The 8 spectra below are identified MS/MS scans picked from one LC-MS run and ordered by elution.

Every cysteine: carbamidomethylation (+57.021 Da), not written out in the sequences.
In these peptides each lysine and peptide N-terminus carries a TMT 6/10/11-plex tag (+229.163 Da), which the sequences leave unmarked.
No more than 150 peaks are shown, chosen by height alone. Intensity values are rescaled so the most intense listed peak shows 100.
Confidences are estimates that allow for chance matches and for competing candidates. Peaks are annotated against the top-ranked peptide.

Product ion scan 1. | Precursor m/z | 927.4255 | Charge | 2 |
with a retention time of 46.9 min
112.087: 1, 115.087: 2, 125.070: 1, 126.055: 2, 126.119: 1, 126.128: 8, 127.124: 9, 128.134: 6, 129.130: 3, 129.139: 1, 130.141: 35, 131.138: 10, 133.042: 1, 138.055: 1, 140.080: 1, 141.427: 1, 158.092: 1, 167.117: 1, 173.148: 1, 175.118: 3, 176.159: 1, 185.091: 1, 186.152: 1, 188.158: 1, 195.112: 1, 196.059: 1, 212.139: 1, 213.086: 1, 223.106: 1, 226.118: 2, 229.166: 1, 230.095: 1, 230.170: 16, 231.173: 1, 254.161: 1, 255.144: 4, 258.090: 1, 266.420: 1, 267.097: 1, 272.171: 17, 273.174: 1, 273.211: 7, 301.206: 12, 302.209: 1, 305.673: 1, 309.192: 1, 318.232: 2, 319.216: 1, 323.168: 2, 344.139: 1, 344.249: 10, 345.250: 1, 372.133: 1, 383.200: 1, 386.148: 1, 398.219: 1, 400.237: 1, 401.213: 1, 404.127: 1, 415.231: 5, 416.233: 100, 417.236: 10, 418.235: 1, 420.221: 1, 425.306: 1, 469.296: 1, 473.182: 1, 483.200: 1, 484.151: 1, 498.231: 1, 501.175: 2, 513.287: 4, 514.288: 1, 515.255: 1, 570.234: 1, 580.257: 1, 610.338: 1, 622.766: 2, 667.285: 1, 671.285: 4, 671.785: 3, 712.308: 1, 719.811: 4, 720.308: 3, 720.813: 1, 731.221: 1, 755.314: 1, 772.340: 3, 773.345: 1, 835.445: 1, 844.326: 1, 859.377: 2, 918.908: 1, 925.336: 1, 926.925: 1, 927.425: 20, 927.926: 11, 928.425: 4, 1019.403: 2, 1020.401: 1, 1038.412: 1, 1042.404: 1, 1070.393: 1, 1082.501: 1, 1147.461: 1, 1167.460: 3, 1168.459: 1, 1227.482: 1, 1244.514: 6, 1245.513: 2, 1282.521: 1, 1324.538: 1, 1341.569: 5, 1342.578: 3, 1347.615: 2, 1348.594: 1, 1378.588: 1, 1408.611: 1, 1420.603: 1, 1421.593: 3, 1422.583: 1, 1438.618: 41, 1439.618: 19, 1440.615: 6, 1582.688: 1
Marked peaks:
112.087  imm. R-NH3
126.119  reporter
126.128  reporter
127.124  reporter
128.134  reporter
129.130  reporter
129.139  reporter
130.141  reporter
131.138  reporter
133.042  imm. C(cam)
158.092  y1-NH3
167.117  int(PP-CO)
175.118  y1
185.091  int(SP)
195.112  int(PP)
213.086  int(DP)
226.118  int(PQ)
230.095  int(PC-CO)
230.170  tag ion
231.173  tag ion 13C
254.161  y2-H2O
255.144  y2-NH3
258.090  int(PC)
272.171  y2
273.174  y2 13C
273.211  a1
301.206  b1
302.209  b1 13C
323.168  int(PPQ)
372.133  int(PCN)
383.200  y3-H2O
386.148  int(PQC)
398.219  b2-H2O
401.213  y3
416.233  b2
417.236  b2 13C
418.235  b2 13C2
420.221  int(PPPQ)
473.182  int(PQCS)
483.200  int(PPQC)
498.231  y4-NH3
501.175  int(PCNE)
513.287  b3
514.288  b3 13C
515.255  y4
570.234  int(PPQCS)
580.257  int(PPPQC)
610.338  b4
622.766  y10++
667.285  int(PPPQCS)
671.285  y11++
671.785  y11++ 13C
719.811  y12++
720.308  y12++ 13C
720.813  y12++ 13C2
755.314  y6-NH3
772.340  y6
773.345  y6 13C
835.445  b6
859.377  y7
918.908  precursor-NH3++
927.425  precursor++
927.926  precursor++ 13C
928.425  precursor++ 13C2
1019.403  y8
1020.401  y8 13C
1082.501  b8
1147.461  y9
1227.482  y10-NH3
1244.514  y10
1245.513  y10 13C
1324.538  y11-NH3
1341.569  y11
1342.578  y11 13C
1420.603  y12-H2O
1421.593  y12-NH3
1438.618  y12
1439.618  y12 13C
1440.615  y12 13C2
1582.688  b12
Leading candidate: ADPPPQCSPCNEPR
ID confidence: very strong, 99%
Modifications: only the fixed ones; Calculated mass: 1852.8399 Da; Backbone bonds with an ion: 12 of 13; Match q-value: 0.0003

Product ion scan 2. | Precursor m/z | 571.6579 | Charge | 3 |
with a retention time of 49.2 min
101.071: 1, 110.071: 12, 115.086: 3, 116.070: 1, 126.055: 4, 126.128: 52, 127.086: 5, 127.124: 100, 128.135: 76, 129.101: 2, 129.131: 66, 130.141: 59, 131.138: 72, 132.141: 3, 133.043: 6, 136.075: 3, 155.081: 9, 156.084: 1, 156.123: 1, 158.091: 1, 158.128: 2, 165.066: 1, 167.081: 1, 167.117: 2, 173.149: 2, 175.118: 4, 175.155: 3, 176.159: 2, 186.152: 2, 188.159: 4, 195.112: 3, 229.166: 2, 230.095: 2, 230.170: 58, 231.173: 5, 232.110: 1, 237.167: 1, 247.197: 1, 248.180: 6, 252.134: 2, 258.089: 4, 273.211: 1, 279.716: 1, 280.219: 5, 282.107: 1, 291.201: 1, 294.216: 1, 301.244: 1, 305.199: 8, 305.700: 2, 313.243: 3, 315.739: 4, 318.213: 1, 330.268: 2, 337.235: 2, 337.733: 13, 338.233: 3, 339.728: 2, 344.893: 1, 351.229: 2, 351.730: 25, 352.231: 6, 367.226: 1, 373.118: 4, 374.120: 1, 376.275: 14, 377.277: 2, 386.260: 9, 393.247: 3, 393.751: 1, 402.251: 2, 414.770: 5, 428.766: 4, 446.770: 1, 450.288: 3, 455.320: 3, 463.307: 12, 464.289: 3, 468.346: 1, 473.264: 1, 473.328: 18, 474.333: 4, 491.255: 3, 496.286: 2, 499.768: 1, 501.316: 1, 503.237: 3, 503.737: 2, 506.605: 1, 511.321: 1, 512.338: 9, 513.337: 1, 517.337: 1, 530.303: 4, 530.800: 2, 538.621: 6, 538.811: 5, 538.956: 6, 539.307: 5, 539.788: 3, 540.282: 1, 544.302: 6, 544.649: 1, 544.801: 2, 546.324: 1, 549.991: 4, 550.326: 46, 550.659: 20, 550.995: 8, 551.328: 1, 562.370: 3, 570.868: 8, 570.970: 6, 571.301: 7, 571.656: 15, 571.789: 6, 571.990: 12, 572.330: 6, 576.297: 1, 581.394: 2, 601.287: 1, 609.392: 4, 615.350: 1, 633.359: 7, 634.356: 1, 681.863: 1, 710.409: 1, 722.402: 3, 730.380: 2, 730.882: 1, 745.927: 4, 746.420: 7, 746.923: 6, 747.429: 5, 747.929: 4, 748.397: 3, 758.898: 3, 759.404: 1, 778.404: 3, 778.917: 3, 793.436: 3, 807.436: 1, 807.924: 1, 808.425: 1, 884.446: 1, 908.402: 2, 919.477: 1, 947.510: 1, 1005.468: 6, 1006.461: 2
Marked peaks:
126.128  reporter
127.124  reporter
128.135  reporter
129.131  reporter
130.141  reporter
131.138  reporter
132.141  reporter 13C
133.043  imm. C(cam)
230.170  tag ion
231.173  tag ion 13C
294.216  b1++
351.730  b2++
352.231  b2++ 13C
376.275  y1
377.277  y1 13C
463.307  y2
496.286  b5++
550.326  precursor-CH4SO+++
550.659  precursor-CH4SO+++ 13C
550.995  precursor-CH4SO+++ 13C2
551.328  precursor-CH4SO+++ 13C3
562.370  y3
571.656  precursor+++
571.990  precursor+++ 13C
576.297  b6++
722.402  y4
793.436  y5
947.510  y7-CH4SO
Leading candidate: KDM[Oxidation]AACVSK
ID confidence: strong, 90%
Modifications: oxidation on M3; Calculated mass: 1711.9569 Da; Backbone bonds with an ion: 7 of 8; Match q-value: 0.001; Taxon: Felis catus

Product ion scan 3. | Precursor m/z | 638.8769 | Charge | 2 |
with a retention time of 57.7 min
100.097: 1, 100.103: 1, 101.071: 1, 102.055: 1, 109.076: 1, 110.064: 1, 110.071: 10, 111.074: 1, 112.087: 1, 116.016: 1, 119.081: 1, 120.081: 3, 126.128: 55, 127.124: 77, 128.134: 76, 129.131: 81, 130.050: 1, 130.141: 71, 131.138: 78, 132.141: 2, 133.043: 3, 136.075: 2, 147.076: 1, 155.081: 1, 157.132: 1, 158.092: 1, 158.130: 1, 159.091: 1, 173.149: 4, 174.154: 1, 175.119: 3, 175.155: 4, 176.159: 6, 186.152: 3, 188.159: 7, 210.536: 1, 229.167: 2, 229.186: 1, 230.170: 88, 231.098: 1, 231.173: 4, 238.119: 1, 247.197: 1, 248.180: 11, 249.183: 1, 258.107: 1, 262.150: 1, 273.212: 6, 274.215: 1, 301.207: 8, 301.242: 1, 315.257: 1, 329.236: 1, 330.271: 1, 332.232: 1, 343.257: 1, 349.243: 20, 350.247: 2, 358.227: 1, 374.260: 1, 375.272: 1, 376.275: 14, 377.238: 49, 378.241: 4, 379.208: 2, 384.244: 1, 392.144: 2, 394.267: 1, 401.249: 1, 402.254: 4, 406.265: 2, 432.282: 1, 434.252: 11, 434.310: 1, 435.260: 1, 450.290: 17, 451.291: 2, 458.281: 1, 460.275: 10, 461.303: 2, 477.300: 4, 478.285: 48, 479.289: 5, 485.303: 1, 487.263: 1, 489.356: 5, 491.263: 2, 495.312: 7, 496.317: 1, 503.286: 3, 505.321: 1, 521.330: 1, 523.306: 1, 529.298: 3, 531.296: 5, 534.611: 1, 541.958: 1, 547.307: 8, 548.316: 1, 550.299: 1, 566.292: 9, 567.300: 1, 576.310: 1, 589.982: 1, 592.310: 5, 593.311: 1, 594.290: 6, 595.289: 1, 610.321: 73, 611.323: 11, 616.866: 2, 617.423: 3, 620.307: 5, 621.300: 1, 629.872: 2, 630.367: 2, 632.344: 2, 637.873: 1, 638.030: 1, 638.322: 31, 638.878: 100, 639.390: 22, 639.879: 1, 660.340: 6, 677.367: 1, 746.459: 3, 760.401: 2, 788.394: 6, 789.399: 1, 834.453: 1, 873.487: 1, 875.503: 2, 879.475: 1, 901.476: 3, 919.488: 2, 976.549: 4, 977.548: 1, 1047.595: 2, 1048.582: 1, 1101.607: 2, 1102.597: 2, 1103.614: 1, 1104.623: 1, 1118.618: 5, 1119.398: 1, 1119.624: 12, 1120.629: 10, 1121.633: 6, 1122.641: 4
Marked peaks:
101.071  imm. Q
102.055  imm. E
126.128  reporter
127.124  reporter
128.134  reporter
129.131  reporter
130.141  reporter
131.138  reporter
132.141  reporter 13C
230.170  tag ion
231.173  tag ion 13C
273.212  a1
274.215  a1 13C
301.207  b1
374.260  a2
376.275  y1
384.244  b2-H2O
402.254  b2
489.356  y2
531.296  b3
617.423  y3
629.872  precursor-H2O++
630.367  precursor-NH3++
632.344  a4
638.878  precursor++
660.340  b4
746.459  y4
760.401  a5
788.394  b5
789.399  b5 13C
873.487  a6
875.503  y5
901.476  b6
976.549  y6
977.548  y6 13C
Leading candidate: ATEEQLK
ID confidence: strong, 90%
Modifications: only the fixed ones; Calculated mass: 1275.7440 Da; Backbone bonds with an ion: 6 of 6; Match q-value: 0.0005

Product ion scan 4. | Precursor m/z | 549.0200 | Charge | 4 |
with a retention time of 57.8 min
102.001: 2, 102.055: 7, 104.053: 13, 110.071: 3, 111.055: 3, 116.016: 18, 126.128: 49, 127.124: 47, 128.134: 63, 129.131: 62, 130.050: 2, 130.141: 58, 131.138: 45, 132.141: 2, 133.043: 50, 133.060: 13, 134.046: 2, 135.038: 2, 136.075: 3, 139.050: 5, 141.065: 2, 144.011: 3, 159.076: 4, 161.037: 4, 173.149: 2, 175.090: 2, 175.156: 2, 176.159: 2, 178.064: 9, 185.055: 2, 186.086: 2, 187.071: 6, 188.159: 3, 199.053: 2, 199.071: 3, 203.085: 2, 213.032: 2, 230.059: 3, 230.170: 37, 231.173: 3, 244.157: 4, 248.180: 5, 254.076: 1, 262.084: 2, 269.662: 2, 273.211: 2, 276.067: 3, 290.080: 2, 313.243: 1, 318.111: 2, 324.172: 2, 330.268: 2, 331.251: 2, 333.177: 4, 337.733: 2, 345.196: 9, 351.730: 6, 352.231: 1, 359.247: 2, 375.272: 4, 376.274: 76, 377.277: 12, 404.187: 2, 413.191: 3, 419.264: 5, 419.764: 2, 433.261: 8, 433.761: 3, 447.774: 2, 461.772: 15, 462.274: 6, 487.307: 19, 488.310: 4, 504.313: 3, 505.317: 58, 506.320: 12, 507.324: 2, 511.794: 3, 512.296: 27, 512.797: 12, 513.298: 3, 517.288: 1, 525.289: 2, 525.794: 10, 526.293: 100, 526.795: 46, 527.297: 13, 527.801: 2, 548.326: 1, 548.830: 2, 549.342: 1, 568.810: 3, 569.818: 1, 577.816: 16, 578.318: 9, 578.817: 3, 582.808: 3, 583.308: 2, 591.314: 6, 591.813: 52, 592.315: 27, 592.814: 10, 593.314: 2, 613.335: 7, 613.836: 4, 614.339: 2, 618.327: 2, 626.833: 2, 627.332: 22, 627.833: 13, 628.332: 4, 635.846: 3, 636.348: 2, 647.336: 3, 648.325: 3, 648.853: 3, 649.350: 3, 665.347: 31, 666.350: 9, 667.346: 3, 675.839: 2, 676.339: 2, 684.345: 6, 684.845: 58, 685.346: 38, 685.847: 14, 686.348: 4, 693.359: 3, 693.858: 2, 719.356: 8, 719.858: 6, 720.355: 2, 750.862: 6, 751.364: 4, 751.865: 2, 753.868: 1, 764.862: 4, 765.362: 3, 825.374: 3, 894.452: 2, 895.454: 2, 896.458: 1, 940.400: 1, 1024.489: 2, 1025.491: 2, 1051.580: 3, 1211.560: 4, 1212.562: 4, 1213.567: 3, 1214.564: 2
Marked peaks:
102.055  imm. E
104.053  imm. M
126.128  reporter
127.124  reporter
128.134  reporter
129.131  reporter
130.141  reporter
131.138  reporter
132.141  reporter 13C
133.043  imm. C(cam)
134.046  imm. C(cam) 13C
136.075  imm. Y
159.076  int(GE-CO)
175.090  int(MA-CO)
187.071  int(GE)
203.085  int(MA)
230.170  tag ion
231.173  tag ion 13C
244.157  y2-H2O++
262.084  int(CE-CO)
290.080  int(CE)
318.111  int(GEM)
324.172  y3-H2O++
333.177  y3++
345.196  b1
351.730  b2++
352.231  b2++ 13C
359.247  y1-NH3
376.274  y1
377.277  y1 13C
404.187  y4-H2O++
413.191  y4++
433.261  b3++
433.761  b3++ 13C
461.772  b4++
462.274  b4++ 13C
487.307  y2-H2O
488.310  y2-H2O 13C
505.317  y2
506.320  y2 13C
507.324  y2 13C2
517.288  b5-H2O++
526.293  b5++
526.795  b5++ 13C
527.297  b5++ 13C2
527.801  b5++ 13C3
582.808  b6-H2O++
583.308  b6-H2O++ 13C
591.813  b6++
592.315  b6++ 13C
592.814  b6++ 13C2
593.314  b6++ 13C3
618.327  b7-H2O++
627.332  b7++
627.833  b7++ 13C
628.332  b7++ 13C2
647.336  y3-H2O
648.325  y3-NH3
665.347  y3
666.350  y3 13C
675.839  b8-H2O++
676.339  b8-H2O++ 13C
684.845  b8++
685.346  b8++ 13C
685.847  b8++ 13C2
686.348  b8++ 13C3
764.862  b9++
765.362  b9++ 13C
825.374  y4
940.400  y5
1051.580  b5
Leading candidate: DKYGEMADCCEK
ID confidence: very strong, 99%
Modifications: only the fixed ones; Calculated mass: 2192.0520 Da; Backbone bonds with an ion: 11 of 11; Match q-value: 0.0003; Taxon: Felis catus

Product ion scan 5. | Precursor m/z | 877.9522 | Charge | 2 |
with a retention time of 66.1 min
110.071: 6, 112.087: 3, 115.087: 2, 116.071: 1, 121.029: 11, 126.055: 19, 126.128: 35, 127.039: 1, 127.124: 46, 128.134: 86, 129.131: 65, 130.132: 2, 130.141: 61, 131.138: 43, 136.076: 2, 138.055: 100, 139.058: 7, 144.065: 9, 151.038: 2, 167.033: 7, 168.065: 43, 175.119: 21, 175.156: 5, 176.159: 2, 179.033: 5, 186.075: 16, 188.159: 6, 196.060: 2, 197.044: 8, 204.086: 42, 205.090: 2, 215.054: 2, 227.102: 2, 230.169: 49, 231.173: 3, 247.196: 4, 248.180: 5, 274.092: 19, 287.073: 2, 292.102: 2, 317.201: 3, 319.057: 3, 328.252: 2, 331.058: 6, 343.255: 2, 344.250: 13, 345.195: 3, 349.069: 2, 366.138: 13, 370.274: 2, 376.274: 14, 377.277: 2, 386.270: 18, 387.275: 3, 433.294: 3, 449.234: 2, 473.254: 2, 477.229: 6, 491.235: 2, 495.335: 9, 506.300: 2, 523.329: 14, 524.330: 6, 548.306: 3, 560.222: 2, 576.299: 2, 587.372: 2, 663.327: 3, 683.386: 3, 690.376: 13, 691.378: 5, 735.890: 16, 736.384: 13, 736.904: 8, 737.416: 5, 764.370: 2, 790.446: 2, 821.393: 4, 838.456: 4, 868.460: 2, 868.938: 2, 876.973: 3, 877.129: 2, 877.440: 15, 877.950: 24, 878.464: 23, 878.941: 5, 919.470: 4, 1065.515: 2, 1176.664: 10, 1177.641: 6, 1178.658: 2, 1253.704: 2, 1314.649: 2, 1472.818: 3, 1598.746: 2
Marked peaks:
126.128  reporter
127.124  reporter
128.134  reporter
129.131  reporter
130.132  reporter
130.141  reporter
131.138  reporter
230.169  tag ion
231.173  tag ion 13C
317.201  b1
376.274  y1
377.277  y1 13C
433.294  y2
449.234  a2
477.229  b2
548.306  a3
576.299  b3
663.327  b4
690.376  y4
691.378  y4 13C
736.384  a5
764.370  b5
821.393  b6
868.938  precursor-H2O++
877.950  precursor++
1065.515  b8
Leading candidate: SCVSTGPFPCGK
ID confidence: strong, 90%
Modifications: only the fixed ones; Calculated mass: 1753.8897 Da; Backbone bonds with an ion: 9 of 11; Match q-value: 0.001; Taxon: Felis catus

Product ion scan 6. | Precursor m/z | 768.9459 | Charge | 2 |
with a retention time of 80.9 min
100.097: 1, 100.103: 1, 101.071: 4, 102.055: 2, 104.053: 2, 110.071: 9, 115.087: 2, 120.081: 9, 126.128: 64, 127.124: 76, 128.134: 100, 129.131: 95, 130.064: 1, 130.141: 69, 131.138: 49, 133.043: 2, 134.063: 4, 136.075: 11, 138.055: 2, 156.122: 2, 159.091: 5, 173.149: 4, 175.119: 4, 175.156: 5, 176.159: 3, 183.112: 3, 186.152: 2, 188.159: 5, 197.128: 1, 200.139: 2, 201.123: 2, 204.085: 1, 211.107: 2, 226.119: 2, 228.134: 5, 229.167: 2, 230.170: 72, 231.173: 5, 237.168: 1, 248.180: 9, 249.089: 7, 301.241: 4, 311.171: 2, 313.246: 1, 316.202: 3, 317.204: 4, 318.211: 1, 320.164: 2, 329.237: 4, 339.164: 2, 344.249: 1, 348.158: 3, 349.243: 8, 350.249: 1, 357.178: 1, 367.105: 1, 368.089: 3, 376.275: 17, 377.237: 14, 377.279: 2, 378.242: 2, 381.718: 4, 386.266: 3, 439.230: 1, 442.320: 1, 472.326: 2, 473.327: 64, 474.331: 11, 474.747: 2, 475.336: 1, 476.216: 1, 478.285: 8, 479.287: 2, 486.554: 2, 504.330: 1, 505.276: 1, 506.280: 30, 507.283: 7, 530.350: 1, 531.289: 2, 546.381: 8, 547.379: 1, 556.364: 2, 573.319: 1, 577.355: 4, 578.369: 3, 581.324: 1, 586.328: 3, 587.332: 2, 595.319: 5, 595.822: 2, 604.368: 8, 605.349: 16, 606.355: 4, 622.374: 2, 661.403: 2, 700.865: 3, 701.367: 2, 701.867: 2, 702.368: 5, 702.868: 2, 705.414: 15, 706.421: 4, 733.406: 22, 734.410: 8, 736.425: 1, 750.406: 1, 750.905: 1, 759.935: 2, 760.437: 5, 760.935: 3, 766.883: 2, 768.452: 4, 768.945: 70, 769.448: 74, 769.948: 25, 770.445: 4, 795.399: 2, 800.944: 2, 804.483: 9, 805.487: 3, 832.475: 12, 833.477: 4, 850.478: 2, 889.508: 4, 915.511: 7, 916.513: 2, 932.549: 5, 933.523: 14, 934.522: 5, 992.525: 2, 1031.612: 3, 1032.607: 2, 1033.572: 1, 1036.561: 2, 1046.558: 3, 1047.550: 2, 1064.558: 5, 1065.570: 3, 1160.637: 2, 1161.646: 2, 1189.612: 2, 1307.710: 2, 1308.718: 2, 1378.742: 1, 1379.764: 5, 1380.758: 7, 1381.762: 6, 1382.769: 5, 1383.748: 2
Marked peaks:
101.071  imm. Q
102.055  imm. E
104.053  imm. M
120.081  imm. F
126.128  reporter
127.124  reporter
128.134  reporter
129.131  reporter
130.141  reporter
131.138  reporter
183.112  int(VT-H2O)
200.139  int(VQ-CO)
201.123  int(VT)
228.134  int(VQ)
230.170  tag ion
231.173  tag ion 13C
339.164  int(EVQ-H2O)
349.243  a1
350.249  a1 13C
357.178  int(EVQ)
376.275  y1
377.237  b1
377.279  y1 13C
378.242  b1 13C
473.327  y2
474.331  y2 13C
475.336  y2 13C2
478.285  a2
479.287  a2 13C
506.280  b2
507.283  b2 13C
577.355  a3
604.368  y3
605.349  b3
606.355  b3 13C
705.414  y4
706.421  y4 13C
733.406  b4
734.410  b4 13C
759.935  precursor-H2O++
760.437  precursor-NH3++
760.935  precursor-NH3++ 13C
768.945  precursor++
769.448  precursor++ 13C
769.948  precursor++ 13C2
770.445  precursor++ 13C3
804.483  y5
805.487  y5 13C
832.475  b5
833.477  b5 13C
915.511  b6-H2O
916.513  b6-H2O 13C
932.549  y6
933.523  b6
934.522  b6 13C
1031.612  y7
1032.607  y7 13C
1036.561  a7
1046.558  b7-H2O
1064.558  b7
1065.570  b7 13C
Leading candidate: FEVQVTMPK
ID confidence: very strong, 99%
Modifications: only the fixed ones; Calculated mass: 1535.8787 Da; Backbone bonds with an ion: 8 of 8; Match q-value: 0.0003; Taxon: Felis catus

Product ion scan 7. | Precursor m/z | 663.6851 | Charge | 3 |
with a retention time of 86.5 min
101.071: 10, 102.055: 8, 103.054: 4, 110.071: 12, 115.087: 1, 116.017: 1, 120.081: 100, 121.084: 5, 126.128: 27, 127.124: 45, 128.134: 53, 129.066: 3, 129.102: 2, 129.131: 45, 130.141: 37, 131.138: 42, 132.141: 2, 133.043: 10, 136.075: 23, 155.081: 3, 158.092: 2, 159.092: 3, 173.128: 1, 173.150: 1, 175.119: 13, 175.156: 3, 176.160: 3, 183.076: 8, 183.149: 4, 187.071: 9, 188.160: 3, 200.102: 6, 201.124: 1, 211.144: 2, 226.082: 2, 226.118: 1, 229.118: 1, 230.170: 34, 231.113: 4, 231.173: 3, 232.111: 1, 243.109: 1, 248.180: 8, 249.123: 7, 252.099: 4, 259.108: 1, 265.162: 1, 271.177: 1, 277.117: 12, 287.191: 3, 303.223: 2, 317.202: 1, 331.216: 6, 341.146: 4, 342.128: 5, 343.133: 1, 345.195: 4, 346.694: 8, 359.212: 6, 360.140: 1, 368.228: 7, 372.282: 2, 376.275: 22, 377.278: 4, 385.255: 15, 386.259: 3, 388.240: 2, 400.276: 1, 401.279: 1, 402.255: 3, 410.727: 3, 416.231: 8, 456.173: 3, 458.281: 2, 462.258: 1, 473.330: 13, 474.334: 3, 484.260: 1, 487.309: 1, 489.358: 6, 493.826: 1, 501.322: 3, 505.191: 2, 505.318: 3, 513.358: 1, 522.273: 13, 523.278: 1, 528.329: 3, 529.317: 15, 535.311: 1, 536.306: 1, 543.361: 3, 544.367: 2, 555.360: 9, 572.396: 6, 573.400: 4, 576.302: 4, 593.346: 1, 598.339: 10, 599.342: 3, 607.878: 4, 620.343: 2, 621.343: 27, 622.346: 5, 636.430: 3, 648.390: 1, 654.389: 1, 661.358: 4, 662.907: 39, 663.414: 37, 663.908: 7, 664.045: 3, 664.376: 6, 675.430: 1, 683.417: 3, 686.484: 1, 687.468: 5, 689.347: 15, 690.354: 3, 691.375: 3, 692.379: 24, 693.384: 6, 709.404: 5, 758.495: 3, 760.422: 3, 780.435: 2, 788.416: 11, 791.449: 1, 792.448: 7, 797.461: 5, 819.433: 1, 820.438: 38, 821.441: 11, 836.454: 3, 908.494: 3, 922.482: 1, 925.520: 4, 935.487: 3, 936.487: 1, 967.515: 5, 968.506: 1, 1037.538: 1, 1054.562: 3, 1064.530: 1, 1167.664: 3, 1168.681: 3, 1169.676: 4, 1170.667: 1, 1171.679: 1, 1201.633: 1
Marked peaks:
101.071  imm. Q
102.055  imm. E
120.081  imm. F
121.084  imm. F 13C
126.128  reporter
127.124  reporter
128.134  reporter
129.131  reporter
130.141  reporter
131.138  reporter
132.141  reporter 13C
133.043  imm. C(cam)
158.092  y1-NH3
175.119  y1
230.170  tag ion
231.173  tag ion 13C
271.177  y2-NH3
317.202  a1
345.195  b1
368.228  y3-NH3
385.255  y3
386.259  y3 13C
388.240  a2
416.231  b2
501.322  a3
529.317  b3
555.360  y5
683.417  y6
689.347  b4
690.354  b4 13C
760.422  a5
780.435  y7-NH3
788.416  b5
797.461  y7
908.494  y8-NH3
925.520  y8
935.487  b6
936.487  b6 13C
1037.538  y9-NH3
1054.562  y9
1064.530  b7
1201.633  y10
Leading candidate: DAICVFEQNQGLPLR
ID confidence: very strong, 99%
Modifications: only the fixed ones; Calculated mass: 1988.0352 Da; Backbone bonds with an ion: 12 of 14; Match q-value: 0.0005; Taxon: Felis catus

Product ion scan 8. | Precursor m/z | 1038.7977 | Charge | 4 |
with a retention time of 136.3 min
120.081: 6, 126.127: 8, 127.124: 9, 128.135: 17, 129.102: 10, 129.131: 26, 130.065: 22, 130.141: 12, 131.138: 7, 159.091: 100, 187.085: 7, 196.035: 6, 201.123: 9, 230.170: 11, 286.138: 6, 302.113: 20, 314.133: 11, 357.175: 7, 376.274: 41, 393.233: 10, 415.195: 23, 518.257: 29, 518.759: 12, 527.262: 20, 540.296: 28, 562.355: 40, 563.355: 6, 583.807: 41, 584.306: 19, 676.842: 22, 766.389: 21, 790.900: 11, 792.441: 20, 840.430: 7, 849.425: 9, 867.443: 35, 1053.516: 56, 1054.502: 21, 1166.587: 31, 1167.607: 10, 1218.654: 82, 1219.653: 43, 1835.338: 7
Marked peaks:
120.081  imm. F
126.127  reporter
127.124  reporter
128.135  reporter
129.131  reporter
130.141  reporter
131.138  reporter
159.091  imm. W
201.123  int(VT)
230.170  tag ion
286.138  int(AVD)
302.113  int(WD)
314.133  int(PDT)
357.175  int(AVDA)
376.274  y1
393.233  b1
415.195  int(IWD)
540.296  b2
562.355  y2
563.355  y2 13C
766.389  b4
792.441  y4
849.425  b5-H2O
867.443  b5
1053.516  b6
1166.587  b7
1218.654  y8
1219.653  y8 13C
Leading candidate: YFPETWIWDLVAVDASGVAEVGVTVPDTITEWK
ID confidence: strong, 90%
Modifications: only the fixed ones; Calculated mass: 4151.1549 Da; Backbone bonds with an ion: 10 of 32; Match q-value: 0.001; Taxon: Felis catus

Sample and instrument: The origin of the sample is Felis catus. Sample conditions: material: serum. Cleaved with trypsin. Acquired on Q Exactive.